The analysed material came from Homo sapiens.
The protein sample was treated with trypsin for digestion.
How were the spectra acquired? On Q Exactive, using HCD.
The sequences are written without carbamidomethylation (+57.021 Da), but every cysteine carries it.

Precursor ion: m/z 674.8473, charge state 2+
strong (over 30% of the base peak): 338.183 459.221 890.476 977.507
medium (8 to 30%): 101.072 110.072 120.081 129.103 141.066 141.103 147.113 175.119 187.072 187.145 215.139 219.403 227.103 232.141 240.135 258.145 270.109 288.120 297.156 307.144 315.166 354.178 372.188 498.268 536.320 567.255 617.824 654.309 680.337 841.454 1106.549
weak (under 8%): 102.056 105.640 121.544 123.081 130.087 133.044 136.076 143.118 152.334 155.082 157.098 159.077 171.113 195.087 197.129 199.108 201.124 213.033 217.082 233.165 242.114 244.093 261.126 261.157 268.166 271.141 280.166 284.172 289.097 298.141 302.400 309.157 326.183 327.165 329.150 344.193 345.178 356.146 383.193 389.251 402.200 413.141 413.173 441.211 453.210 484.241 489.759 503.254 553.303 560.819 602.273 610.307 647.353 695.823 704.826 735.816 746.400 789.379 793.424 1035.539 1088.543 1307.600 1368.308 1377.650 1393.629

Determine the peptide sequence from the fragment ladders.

The precursor appears at m/z 674.8473 with charge 2+; its neutral mass is 1347.680 Da.

y-ion ladder, read starting at the C-terminus, from H2O plus a proton (19.018):
y1 175.119: +156.101 = R
y2 338.183: +163.064 = Y
y3 453.210: +115.027 = D
y4 567.255: +114.045 = N
y5 680.337: +113.082 = L/I
y6 793.424: +113.087 = L/I
y7 890.476: +97.052 = P
y8 977.507: +87.031 = S
y9 1106.549: +129.042 = E
The last y ion falls 242.14 short of MH+, which corresponds to a gap that could be E + L/I, or K + N

b fragments, read from the N-terminus, starting with one proton (1.007):
b? 372.188: +371.181 = an open gap
b? 459.221: +87.033 = S

Combined: (242.14 Da)ESPLLNDYR. These steps give only the mass of each gap. Any L could be I.

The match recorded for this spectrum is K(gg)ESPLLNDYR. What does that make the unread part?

Gap 242.14 -> K(gg) (242.138)
Total: 1347.678 Da calculated, 1347.680 Da from the precursor.

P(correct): 0.99
Peak assignments: {"imm. E": 102.056, "imm. Y": 136.076, "y1": 175.119, "internal ES": 217.082, "y2": 338.183, "a2": 344.193, "b2-18": 354.178, "b2": 372.188, "b3-18": 441.211, "y3": 453.210, "b3": 459.221, "internal PLLND": 553.303, "y4": 567.255, "y5": 680.337, "y6": 793.424, "y7": 890.476, "y8": 977.507, "y9-18": 1088.543, "y9": 1106.549}